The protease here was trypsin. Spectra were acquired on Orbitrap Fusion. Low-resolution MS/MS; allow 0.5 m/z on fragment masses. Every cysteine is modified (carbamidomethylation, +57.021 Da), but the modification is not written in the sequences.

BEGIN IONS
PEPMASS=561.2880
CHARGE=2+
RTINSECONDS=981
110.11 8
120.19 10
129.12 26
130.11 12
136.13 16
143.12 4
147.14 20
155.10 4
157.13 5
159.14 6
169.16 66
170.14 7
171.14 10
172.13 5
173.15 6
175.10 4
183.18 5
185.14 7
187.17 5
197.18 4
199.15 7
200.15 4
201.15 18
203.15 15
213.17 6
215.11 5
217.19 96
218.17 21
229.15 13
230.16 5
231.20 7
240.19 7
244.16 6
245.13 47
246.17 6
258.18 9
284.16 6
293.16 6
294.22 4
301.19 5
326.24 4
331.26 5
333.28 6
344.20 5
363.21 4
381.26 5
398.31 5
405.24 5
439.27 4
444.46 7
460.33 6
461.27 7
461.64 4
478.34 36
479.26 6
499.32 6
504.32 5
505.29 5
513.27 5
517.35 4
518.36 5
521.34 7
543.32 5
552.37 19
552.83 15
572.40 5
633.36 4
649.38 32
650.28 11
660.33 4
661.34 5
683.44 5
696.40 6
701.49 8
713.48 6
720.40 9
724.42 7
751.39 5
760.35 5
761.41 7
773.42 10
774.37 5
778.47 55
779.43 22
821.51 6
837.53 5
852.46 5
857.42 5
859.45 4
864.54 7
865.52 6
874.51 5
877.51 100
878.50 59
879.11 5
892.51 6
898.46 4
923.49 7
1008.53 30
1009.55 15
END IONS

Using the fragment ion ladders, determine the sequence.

The uncharged mass of the precursor at m/z 561.2880 (2+) is 1120.561 Da.

y series, C-terminal end first, starting from the mass of water plus a proton (19.018):
y1 147.14: +128.12 = K/Q
y2 294.22: +147.08 = F
y3 381.26: +87.04 = S
y4 478.34: +97.08 = P
y6 649.38: +171.04 = tentatively G + N, order unknown
y7 778.47: +129.09 = E
y8 877.51: +99.04 = V
y9 1008.53: +131.02 = M
From the last y ion up to MH+: 113.04 = L/I

Start at 1.007 (a proton) and follow the b series from the N-terminus:
b2 245.13: +244.12 = tentatively D + E, or F + P, or L/I + M, or M(+15.99) + P, order unknown
b3 344.20: +99.07 = V

Sequence with mass gaps: LMVE<171.04>PSF(K/Q). L is written for L/I.

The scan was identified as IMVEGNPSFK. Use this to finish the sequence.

Gap 171.04 -> GN (171.064)
The whole peptide comes to 1120.559 Da, against 1120.561 measured.

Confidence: high, 99%
Annotation: {"y8": 877.51, "a2": 217.19, "y8 isotope": 878.50, "y7": 778.47, "b2": 245.13, "y4": 478.34, "y6": 649.38, "y9": 1008.53, "y1-H2O": 129.12, "y7 isotope": 779.43, "y1": 147.14, "prec-H2O 2+": 552.37, "y9 isotope": 1009.55, "y6 isotope": 650.28, "immonium F": 120.19, "y7-NH3": 761.41, "y4-NH3": 461.27, "b7-NH3": 724.42, "y4 isotope": 479.26, "y4-H2O": 460.33, "b3": 344.20, "y3": 381.26, "y3-H2O": 363.21, "y8-H2O": 859.45, "b3-H2O": 326.24, "y2": 294.22}